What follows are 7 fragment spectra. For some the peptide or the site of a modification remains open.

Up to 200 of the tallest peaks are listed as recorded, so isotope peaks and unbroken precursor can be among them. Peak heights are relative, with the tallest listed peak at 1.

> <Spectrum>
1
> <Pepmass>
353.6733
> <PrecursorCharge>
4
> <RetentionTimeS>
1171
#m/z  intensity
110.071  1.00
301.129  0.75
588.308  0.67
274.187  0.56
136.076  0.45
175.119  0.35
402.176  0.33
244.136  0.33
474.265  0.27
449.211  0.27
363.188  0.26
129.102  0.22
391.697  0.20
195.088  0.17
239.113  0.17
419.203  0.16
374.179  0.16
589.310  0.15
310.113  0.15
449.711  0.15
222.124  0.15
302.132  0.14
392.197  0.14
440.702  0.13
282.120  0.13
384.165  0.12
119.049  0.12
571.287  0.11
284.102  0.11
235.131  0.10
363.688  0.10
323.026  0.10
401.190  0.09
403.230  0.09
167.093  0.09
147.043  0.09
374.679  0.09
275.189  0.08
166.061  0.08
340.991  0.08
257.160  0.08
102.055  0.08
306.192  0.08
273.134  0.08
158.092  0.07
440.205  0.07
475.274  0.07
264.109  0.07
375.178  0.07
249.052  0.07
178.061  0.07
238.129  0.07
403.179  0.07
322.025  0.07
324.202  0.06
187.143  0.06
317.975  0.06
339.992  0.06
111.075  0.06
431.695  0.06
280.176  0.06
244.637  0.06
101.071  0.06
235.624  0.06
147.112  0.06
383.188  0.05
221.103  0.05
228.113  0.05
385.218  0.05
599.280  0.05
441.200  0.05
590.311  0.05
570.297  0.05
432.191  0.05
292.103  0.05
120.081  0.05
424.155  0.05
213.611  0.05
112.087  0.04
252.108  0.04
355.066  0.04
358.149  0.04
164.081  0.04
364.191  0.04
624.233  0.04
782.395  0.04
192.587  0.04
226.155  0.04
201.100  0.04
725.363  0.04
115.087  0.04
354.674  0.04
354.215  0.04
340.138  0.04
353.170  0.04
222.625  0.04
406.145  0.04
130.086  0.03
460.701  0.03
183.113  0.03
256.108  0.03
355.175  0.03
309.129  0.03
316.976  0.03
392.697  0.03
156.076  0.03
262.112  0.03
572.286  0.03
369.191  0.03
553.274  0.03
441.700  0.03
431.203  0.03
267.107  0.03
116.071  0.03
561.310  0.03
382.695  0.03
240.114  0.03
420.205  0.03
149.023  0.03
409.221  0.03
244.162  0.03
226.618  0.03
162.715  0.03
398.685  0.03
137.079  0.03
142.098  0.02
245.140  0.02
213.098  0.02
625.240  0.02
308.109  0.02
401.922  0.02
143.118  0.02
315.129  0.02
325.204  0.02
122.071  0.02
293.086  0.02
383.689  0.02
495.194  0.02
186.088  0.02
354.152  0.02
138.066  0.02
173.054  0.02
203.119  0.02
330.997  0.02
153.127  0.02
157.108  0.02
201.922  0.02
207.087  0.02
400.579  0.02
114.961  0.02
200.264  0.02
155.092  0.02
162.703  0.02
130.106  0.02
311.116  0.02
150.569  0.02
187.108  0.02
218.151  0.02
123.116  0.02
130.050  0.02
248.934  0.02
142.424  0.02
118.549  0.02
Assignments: none made
Likeliest peptide: no peptide assigned
Observed mass: 1410.664 Da

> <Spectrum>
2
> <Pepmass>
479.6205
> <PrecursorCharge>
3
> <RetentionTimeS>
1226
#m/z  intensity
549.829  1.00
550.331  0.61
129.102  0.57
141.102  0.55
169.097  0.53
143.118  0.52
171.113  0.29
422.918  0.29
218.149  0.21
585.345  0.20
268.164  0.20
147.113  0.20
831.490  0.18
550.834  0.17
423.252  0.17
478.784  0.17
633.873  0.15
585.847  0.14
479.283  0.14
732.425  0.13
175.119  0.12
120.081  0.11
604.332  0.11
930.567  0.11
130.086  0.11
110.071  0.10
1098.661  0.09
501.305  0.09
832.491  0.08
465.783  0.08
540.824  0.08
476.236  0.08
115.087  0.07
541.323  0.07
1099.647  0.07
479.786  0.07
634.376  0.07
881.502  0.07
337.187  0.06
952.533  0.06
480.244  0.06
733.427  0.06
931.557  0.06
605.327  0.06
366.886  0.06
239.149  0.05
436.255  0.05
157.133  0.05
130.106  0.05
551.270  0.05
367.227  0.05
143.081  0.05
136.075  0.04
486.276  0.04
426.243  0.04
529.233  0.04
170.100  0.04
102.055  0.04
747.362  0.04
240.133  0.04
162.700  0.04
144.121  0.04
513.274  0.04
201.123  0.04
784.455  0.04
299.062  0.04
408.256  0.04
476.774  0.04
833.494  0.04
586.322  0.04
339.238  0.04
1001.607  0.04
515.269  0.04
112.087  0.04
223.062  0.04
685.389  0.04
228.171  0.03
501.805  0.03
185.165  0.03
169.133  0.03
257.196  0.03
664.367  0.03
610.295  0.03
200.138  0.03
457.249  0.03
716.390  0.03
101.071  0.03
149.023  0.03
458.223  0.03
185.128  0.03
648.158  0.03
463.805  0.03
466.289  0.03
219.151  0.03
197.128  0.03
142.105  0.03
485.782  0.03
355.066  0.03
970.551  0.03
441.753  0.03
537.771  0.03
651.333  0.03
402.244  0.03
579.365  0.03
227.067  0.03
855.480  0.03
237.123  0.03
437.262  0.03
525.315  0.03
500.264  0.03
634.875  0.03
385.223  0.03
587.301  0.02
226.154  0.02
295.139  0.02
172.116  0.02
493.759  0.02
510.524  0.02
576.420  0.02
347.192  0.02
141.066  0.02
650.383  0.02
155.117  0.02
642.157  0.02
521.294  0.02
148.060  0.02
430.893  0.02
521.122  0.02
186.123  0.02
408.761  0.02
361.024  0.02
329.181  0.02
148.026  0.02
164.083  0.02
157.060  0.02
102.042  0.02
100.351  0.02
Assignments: 129.102 y1-18, 130.086 y1-17, 130.106 y1-18+i, 143.118 a2, 144.121 a2+i, 147.113 y1, 171.113 b2, 172.116 b2+i, 200.138 y2-18, 201.123 y2-17, 218.149 y2, 219.151 y2+i, 422.918 y12^3, 423.252 y12^3+i, 476.774 y9^2, 540.824 y10^2, 541.323 y10^2+i, 633.873 y12^2, 634.376 y12^2+i, 634.875 y12^2+2i, 881.502 y8
Likeliest peptide: AVVSKATTK(+42.01)PPPAK
Posterior probability: 65%
Observed mass: 1435.840 Da

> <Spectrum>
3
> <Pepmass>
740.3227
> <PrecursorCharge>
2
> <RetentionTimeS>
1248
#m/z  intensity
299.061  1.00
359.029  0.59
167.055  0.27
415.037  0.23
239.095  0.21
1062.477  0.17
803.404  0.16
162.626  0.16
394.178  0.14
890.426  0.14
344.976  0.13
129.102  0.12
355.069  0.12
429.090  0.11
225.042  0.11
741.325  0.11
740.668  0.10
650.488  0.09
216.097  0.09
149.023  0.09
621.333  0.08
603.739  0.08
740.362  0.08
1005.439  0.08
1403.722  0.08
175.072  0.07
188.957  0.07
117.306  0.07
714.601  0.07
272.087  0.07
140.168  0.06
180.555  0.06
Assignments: none made
Likeliest peptide: no peptide assigned
Observed mass: 1478.631 Da

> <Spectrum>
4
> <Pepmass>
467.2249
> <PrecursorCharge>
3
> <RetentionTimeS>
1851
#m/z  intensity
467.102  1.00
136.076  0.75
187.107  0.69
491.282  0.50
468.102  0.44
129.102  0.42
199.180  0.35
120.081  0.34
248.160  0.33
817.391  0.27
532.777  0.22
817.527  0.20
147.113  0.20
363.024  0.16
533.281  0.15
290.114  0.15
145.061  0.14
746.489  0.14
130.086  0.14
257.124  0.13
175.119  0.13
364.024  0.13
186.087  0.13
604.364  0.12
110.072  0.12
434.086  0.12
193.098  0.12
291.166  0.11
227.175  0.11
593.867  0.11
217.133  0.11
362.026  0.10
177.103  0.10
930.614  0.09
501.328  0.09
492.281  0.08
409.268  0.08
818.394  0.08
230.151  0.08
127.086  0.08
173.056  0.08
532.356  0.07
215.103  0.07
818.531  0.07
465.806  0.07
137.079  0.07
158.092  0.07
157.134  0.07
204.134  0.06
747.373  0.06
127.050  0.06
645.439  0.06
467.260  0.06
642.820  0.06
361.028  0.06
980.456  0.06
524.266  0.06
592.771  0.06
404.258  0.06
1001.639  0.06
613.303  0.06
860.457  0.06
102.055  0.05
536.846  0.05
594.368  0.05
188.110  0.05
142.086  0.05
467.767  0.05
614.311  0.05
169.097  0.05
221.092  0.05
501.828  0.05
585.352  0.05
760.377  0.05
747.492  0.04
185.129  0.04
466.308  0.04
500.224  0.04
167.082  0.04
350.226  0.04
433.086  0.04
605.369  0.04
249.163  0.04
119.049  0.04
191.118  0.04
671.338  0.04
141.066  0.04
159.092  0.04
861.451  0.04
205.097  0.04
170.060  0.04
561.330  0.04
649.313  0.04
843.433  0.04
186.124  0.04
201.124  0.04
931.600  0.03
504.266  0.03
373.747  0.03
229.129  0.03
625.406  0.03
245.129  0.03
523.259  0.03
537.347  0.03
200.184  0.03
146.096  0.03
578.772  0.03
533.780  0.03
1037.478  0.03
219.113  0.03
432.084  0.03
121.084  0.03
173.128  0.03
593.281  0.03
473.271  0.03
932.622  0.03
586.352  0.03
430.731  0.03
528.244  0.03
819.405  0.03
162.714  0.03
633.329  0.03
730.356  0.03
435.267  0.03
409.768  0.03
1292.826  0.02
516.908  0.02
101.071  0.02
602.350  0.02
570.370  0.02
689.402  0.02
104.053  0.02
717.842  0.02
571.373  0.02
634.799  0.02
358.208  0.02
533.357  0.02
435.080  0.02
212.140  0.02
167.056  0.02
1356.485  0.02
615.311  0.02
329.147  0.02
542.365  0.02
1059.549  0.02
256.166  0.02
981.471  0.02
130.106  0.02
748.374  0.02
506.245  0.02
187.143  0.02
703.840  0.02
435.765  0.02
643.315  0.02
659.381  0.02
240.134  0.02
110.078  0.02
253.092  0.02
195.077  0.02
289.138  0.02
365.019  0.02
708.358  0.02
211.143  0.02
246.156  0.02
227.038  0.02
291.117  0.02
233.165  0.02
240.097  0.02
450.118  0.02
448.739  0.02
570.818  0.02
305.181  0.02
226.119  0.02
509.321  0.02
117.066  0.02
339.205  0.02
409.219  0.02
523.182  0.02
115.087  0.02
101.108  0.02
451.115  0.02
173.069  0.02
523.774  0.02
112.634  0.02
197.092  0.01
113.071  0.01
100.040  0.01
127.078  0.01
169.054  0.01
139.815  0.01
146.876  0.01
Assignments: none made
Likeliest peptide: unidentified
Observed mass: 1398.653 Da

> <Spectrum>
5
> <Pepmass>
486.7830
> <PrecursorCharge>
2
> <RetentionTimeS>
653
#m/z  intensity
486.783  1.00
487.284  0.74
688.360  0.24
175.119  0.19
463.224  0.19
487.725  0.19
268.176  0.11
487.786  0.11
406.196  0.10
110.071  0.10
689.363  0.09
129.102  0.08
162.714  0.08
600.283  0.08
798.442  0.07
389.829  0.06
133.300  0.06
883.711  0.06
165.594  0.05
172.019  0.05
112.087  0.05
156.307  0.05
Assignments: none made
Likeliest peptide: no peptide assigned
Observed mass: 971.551 Da

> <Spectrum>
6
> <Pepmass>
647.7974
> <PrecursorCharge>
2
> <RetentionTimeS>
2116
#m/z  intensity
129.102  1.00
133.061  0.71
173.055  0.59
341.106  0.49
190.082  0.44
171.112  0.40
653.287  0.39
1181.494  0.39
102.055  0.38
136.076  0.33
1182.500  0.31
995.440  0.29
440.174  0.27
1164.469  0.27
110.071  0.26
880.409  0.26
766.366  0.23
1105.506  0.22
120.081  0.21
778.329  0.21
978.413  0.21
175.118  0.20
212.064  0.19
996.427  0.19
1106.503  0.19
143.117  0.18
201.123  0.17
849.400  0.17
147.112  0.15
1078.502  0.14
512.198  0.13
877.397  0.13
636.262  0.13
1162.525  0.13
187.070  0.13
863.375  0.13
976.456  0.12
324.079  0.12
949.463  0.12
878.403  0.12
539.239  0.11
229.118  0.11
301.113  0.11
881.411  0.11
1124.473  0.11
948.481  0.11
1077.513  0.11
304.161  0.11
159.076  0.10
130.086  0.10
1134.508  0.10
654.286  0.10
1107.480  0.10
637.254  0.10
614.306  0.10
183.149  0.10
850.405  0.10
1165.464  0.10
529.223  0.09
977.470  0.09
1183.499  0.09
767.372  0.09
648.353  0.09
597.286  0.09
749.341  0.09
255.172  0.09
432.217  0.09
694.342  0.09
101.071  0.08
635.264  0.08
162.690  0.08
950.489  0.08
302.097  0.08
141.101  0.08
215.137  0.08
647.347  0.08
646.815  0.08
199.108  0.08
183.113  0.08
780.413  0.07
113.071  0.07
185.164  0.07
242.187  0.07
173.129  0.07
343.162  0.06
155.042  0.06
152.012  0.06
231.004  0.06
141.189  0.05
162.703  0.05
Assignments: none made
Likeliest peptide: none found
Observed mass: 1293.580 Da

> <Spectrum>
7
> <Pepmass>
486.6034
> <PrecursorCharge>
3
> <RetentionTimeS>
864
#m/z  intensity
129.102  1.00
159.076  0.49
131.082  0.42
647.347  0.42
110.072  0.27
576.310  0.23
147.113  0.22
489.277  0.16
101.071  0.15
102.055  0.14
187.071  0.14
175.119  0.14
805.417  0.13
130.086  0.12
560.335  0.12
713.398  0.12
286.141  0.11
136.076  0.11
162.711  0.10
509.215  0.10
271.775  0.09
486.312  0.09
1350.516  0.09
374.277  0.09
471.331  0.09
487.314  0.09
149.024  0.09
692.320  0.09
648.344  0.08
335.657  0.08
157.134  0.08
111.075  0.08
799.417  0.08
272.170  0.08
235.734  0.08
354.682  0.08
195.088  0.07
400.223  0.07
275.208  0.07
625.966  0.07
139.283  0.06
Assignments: none made
Likeliest peptide: not identified
Observed mass: 1456.788 Da

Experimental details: In terms of species, the sample is from Homo sapiens. Peptides were generated by digestion with trypsin. For these measurements the instrument was Orbitrap Exploris 240 and fragmentation was done by HCD.